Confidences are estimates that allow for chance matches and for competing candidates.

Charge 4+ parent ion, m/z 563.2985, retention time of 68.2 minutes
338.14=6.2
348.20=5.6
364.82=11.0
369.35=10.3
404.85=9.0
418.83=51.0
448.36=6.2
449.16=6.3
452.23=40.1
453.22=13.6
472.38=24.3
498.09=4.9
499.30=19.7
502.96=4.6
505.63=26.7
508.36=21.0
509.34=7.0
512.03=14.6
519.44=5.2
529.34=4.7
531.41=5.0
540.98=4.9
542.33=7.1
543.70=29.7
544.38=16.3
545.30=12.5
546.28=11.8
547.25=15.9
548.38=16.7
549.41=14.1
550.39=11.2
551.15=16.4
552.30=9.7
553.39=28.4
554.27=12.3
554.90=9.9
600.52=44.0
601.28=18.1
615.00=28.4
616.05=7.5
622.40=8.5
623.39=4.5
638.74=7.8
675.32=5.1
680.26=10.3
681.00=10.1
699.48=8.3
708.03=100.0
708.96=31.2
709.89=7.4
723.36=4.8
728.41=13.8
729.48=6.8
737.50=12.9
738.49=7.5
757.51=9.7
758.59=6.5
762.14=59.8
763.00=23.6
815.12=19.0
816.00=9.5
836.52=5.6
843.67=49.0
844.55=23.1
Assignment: KPILGLDVWEHAYYLNYR
Probability correct: 99%
Alternatives: n/a
Molecular formula: C108H156N26O27 | Monoisotopic mass: 2249.1633 Da | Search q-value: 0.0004
Identified fragments: y10++ 708.03, b13++ 762.14, b8++ 418.83, b14++ 843.67, y14+++ or b15+++ 600.52, y3 452.23, y9++ 615.00, y12++ 815.12, b9++ 512.03, y5 728.41, y3 M+1 453.22, b7 737.50, y5++ 364.82, b7++ 369.35, y11++ 757.51, b6 622.40, b7 M+1 738.49, y5 M+1 729.48, y2 338.14, b8 836.52, b6 M+1 623.39

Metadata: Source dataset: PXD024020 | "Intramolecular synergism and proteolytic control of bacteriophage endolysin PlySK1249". The study covers Streptococcus agalactiae FSL S3-026 and Streptococcus dysgalactiae subsp. equisimilis SK1249. The study examines how the multidomain architecture of the Streptococcus dysgalactiae phage endolysin PlySK1249 (amidase, LysM binding and CHAP endopeptidase domains) contributes to lysis and how host cell wall proteases cleave it. LC-MS/MS was used for three purposes: peptidoglycan digests from the full enzyme and truncated constructs, gel bands of proteolysed endolysin, and size-exclusion fractions of a cell wall protein extract, to identify the proteases. Peptides were generated by digestion with trypsin. Expect fragment mass errors of up to 0.5 m/z.